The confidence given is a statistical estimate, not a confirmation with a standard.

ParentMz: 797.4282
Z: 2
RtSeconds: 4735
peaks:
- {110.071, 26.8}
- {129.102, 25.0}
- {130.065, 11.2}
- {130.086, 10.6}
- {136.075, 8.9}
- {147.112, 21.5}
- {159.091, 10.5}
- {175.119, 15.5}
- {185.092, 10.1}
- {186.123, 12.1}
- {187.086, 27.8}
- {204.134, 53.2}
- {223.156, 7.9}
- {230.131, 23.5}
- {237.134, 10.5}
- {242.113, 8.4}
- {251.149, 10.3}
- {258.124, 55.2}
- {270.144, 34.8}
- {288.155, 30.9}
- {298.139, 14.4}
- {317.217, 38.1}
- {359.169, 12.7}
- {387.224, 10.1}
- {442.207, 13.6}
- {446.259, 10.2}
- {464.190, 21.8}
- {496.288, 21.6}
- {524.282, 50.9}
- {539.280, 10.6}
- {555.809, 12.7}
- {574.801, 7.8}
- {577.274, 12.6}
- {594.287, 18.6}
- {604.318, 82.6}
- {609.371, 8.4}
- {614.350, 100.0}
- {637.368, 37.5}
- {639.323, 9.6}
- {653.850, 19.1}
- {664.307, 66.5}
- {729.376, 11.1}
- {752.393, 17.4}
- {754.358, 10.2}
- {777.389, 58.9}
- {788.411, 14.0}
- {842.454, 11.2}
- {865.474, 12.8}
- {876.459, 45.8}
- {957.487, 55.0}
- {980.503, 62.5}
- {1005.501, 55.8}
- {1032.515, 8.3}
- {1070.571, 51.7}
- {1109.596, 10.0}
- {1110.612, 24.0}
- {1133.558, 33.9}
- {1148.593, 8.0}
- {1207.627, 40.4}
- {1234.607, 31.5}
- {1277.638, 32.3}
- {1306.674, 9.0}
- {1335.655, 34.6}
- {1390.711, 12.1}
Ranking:
  SSIVHIDIDPAEIGK | 0.99
PTMs: none
Theoretical neutral mass: 1592.8410 Da
Mass error: +0.5 ppm
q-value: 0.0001
Measured neutral mass: 1592.842 Da
Stretches of unproven order: S1-I3
Fragment matches:
ion	m/z
y6	614.350
y11^2	604.318
b9	980.503
y9	957.487
y2	204.134
y10	1070.571
b5	524.282
y11	1207.627
y3	317.217
b6	637.368
b3-H2O	270.144
b12	1277.638
b3	288.155
imm. H	110.071
y1-H2O	129.102
a5	496.288
y1	147.112
y12^2	653.850
b7	752.393
internal PAE	298.139
b8	865.474
y2-H2O	186.123
b13	1390.711
y8	842.454
y7	729.376
y1-NH3	130.086
b10^2	539.280
internal VH	237.134
internal HI	251.149
y4	446.259
b4	387.224
b12^2	639.323
a6	609.371
b11	1148.593
internal HI-CO	223.156
b11^2	574.801
Probable co-eluting peptide: AWTTQEVISLC(cam)ER (2+, m/z 796.89): y1 175.119, b2 258.124, b3 359.169, y3 464.190, y4 577.274, y5 664.307, y6 777.389, y7 876.459, y8 1005.501, y9 1133.558, y10 1234.607, y11 1335.655

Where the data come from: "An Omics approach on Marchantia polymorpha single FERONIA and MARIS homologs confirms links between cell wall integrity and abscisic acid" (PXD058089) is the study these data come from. Organism of origin: Marchantia polymorpha. Recorded for this sample: run type: fraction series; material: thallus with rhizoids; pooled conditions: Tak-1, Tak-2, Mpfer-1, Mpmri-1; extract: strong cation exchange fractionation; fraction: SCX fraction 7. Peptides were generated by digestion with trypsin. Measured on Q Exactive Plus (HCD).